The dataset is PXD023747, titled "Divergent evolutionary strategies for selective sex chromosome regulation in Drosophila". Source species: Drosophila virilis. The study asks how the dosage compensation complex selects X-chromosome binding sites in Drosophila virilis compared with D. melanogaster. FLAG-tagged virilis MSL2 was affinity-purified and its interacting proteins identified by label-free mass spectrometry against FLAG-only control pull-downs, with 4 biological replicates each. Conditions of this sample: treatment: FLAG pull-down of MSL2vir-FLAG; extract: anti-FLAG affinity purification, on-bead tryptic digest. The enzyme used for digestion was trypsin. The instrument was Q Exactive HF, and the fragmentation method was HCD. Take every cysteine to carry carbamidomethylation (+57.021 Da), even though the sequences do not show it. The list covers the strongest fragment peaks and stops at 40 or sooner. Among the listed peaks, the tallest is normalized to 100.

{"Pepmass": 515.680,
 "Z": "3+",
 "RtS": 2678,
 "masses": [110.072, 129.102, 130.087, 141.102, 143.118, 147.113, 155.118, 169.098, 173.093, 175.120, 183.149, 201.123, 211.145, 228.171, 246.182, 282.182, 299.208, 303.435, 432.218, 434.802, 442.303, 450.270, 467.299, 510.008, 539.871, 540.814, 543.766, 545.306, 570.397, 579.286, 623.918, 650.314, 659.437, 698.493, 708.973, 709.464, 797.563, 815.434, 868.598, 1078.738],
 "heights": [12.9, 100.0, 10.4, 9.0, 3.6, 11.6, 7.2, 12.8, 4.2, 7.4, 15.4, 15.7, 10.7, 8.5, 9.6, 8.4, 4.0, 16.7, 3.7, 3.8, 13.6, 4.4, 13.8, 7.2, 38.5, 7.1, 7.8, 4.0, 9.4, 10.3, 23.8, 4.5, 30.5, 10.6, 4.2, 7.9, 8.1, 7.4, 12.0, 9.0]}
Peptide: KVAPAPLAVKKPVVK (secure)
Bonds covered: 11 of 14
Organism: Drosophila virilis
Labelled peaks:
y1-H2O: 129.102
y1-NH3: 130.087
b3-H2O 2+: 141.102
y1: 147.113
internal AP: 169.098
b2-NH3: 211.145
b2: 228.171
y2: 246.182
b3-NH3: 282.182
b3: 299.208
y8 2+: 434.802
y4: 442.303
b5-NH3: 450.270
b5: 467.299
precursor-NH3 3+: 510.008
y10 2+: 539.871
y5: 570.397
y12 2+: 623.918
y13 2+: 659.437
y6: 698.493
y14 2+: 708.973
y7: 797.563
y8: 868.598
y10: 1078.738